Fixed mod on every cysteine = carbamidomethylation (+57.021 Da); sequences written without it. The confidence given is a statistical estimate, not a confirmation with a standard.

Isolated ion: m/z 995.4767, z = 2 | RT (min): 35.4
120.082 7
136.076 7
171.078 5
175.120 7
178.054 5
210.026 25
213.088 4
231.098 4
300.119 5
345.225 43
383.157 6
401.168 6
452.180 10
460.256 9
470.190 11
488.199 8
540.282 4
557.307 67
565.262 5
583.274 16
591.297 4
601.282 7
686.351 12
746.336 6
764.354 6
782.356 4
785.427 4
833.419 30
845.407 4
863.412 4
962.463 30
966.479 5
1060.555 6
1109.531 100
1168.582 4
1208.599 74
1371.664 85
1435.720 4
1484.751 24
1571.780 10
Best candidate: ETSTSLYVFEFEPN[Deamidated]GLR, confident, 99%
Molecular formula: C90H132N20O31
Calculated monoisotopic mass: 1988.9367 Da
Matched intensity: 82%
Backbone bonds with an ion: 13 of 16
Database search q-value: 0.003
Taxon: Acanthamoeba castellanii
Peak annotations:
1109.531 y9
1371.664 y11
1208.599 y10
557.307 y5
345.225 y3
833.419 y7
962.463 y8
1484.751 y12
686.351 y6
1571.780 y13
460.256 y4
488.199 b5-H2O
136.076 immonium Y
120.082 immonium F
175.120 y1
601.282 b6-H2O
764.354 b7-H2O
401.168 b4-H2O
300.119 b3-H2O
863.412 b8-H2O
540.282 y5-NH3
213.088 b2-H2O
782.356 b7
231.098 b2

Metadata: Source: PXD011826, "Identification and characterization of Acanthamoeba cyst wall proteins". Sampled organism(s): Acanthamoeba castellanii str. Neff. Cysts bead-beaten, cyst walls purified on Percoll gradient and membrane filtration, reduced, alkylated, trypsin or chymotrypsin digestion; C18 nanoUPLC, 2-40% ACN gradient 40 or 90 min, Q Exactive or Q Exactive HF, data-dependent. The sample: strain: Neff; material: purified mature cyst walls. Protein cleavage by trypsin.